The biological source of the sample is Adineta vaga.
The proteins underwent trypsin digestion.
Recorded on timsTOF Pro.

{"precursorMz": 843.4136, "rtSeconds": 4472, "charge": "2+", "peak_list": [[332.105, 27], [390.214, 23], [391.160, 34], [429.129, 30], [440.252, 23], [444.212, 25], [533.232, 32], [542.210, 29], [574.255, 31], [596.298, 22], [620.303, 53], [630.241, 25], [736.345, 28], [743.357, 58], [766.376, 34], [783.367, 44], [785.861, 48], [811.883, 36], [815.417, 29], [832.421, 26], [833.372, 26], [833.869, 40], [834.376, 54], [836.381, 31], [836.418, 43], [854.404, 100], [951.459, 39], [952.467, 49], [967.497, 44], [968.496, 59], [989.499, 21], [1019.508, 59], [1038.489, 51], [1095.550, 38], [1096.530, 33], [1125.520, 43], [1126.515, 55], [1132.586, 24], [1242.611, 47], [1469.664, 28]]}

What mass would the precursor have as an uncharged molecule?
Mass (neutral) 1684.813 Da, computed as (m/z − 1.00728) × 2.

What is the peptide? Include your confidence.
SLNEFQLAYETWGK, 99%

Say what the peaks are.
[(854.404, "y7+"), (743.357, "y12++"), (620.303, "y5+"), (1242.611, "y10+"), (783.367, "y6+"), (967.497, "y8+"), (1095.550, "y9+"), (391.160, "int NEF"), (574.255, "b5-NH3+"), (832.421, "b7+"), (444.212, "b4+"), (390.214, "y3+")]

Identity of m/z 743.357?
m/z 743.357 = y12++; the last 12 residues (NEFQLAYETWGK), charge 2+.

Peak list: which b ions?
b4 and b7.

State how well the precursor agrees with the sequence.
The calculated m/z comes out at 843.4121, for an error of +1.8 ppm.

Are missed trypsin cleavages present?
There are none.